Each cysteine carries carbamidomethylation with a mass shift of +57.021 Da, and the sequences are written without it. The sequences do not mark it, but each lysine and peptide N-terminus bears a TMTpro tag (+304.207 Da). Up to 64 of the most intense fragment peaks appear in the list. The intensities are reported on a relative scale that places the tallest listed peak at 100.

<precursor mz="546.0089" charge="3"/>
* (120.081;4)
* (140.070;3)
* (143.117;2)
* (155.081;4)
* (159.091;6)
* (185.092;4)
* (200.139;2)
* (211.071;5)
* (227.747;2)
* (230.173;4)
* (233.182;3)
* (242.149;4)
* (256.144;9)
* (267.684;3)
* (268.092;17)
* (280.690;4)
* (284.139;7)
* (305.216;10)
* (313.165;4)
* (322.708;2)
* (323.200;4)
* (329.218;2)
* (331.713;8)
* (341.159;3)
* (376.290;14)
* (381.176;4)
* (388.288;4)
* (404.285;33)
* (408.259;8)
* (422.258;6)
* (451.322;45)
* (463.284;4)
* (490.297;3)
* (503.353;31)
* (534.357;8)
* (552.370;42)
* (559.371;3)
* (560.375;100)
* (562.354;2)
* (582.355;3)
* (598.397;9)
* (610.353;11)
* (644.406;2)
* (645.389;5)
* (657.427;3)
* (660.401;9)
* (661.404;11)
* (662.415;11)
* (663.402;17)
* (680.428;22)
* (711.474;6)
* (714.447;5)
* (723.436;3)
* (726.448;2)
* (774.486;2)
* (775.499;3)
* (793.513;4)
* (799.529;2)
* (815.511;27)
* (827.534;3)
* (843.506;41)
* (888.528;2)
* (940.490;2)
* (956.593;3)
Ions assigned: 560.38 is b3, 451.32 is y1, 552.37 is y2, 843.51 is b5, 404.29 is b1, 503.35 is b2, 815.51 is a5, 680.43 is y3, 663.40 is y3-NH3, 376.29 is a1, 662.42 is y3-H2O, 305.22 is intact tag, 256.14 is int(PW-CO), 534.36 is y2-H2O, 331.71 is y3-H2O^2, 284.14 is int(PW), 159.09 is immonium W, 242.15 is int(IQ), 155.08 is int(GP), 793.51 is y4, 956.59 is b6, 267.68 is y2-H2O^2, 657.43 is b4, 490.30 is y5^2, 775.50 is y4-H2O, 341.16 is int(GPW)
Possible sequences: {"VVGPWIQTK": 0.99}
PTMs: only the fixed ones
Monoisotopic mass: 1635.0005 Da
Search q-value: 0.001
Protein's organism: Homo sapiens
Observed mass: 1635.005 Da
Residues whose order the peaks leave open: none

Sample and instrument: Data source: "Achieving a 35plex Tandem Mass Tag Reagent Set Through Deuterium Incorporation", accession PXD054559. The sample under study is from Homo sapiens. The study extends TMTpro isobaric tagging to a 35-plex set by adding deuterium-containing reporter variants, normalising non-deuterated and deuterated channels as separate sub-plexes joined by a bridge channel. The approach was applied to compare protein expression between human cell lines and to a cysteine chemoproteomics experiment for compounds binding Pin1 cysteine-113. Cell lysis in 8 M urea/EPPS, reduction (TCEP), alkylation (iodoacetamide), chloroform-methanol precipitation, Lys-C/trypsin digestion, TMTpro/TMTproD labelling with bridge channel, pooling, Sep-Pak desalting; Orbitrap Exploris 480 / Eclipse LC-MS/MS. Sample conditions: material: cells. The protease used was trypsin. The peptide ions were fragmented by HCD.